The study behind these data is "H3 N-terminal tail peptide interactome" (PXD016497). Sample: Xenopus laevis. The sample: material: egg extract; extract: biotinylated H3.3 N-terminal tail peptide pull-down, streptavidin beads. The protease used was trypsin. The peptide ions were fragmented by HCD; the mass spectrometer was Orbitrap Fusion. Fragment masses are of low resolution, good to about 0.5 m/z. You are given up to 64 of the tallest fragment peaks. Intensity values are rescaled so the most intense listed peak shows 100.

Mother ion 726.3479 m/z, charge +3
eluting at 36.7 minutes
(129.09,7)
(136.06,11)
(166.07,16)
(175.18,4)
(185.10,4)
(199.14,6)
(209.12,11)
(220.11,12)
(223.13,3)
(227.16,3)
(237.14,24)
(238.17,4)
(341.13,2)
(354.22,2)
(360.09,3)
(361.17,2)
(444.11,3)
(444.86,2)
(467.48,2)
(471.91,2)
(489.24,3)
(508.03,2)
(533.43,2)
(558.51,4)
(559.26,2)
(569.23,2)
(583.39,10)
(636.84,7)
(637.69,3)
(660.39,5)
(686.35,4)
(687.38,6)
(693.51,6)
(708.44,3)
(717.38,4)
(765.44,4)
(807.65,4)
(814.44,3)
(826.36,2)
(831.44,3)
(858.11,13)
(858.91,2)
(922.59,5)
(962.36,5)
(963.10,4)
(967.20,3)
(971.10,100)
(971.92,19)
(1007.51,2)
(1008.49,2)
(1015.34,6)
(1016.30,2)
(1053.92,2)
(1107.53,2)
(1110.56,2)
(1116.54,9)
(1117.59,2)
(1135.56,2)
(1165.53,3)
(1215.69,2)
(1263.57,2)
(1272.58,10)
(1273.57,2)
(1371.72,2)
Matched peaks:
175.18,y1 +R
360.09,y3 +NA
489.24,y4 +E
1165.53,y9
583.39,y9++
807.65,y13++
858.11,y14++ +T
922.59,y15++ +E
971.10,y16++ +P
693.51,y17+++ +H
237.14,b2 +VH
220.11,b2-NH3
1272.58,b11-H2O
636.84,b11-H2O++
209.12,a2
136.06,immonium Y
1273.57,b11-H2O M+1
Peptide call: VHPETGYIDYDRLEENAR 99%
PTMs: none
Molecular formula: C94H141N27O33
Calculated monoisotopic mass: 2176.0185 Da
Precursor error: +1.5 ppm
Share of listed intensity explained: 56%
Cleavages seen: 9 of 17
Protein match: Serine hydroxymethyltransferase (shmt1.L, Q8AVC0)
Position in protein: 175-192
Organism: Xenopus laevis
Measured neutral mass: 2176.022 Da